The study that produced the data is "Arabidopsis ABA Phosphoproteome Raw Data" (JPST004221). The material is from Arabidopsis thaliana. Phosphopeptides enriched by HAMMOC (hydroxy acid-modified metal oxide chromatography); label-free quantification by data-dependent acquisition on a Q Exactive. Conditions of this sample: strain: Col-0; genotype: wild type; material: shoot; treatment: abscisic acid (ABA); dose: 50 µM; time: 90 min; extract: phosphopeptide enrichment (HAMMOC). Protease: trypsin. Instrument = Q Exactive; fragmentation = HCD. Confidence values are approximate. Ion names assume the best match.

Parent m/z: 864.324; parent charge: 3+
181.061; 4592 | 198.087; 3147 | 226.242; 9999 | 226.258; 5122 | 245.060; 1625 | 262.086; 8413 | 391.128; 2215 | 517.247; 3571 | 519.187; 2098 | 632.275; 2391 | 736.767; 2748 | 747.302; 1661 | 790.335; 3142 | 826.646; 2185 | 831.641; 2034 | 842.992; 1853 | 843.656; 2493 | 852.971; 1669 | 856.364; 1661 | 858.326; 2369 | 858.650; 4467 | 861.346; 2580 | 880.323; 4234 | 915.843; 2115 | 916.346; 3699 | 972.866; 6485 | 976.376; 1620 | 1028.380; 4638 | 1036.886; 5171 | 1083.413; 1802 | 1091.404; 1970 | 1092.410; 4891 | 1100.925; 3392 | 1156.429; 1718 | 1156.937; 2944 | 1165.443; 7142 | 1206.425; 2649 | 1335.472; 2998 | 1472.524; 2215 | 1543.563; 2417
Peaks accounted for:
b(2): 262.086
y(20)++: 1165.443
y(17)++: 972.866
y(18)++: 1036.886
y(19)-NH3++: 1092.410
y(18)-NH3++: 1028.380
prec-NH3+++: 858.650
y(15)++: 880.323
y(16)++ isotope: 916.346
y(4): 517.247
y(19)++: 1100.925
b(2)-CH4SO: 198.087
y(11): 1335.472
y(20)-NH3++: 1156.937
y(12)++: 736.767
y(10): 1206.425
y(7): 861.346
y(13): 1543.563
y(5): 632.275
prec-H2O+++: 858.326
b(3): 391.128
y(12): 1472.524
y(16)++: 915.843
b(4): 519.187
y(9): 1091.404
prec-CH4SO+++: 842.992
y(20)-H2O++: 1156.429
y(6): 747.302
b(2)-NH3: 245.060
y(8): 976.376
Putative IDs: {"NM(+15.99)EQQNASEAHEDDDNDDNNNR": 0.99}
Modified residues: oxidation on M2
Precursor neutral mass: 2589.950 Da
Order not shown by the fragments: N1-M2, S8-E9, N19-R22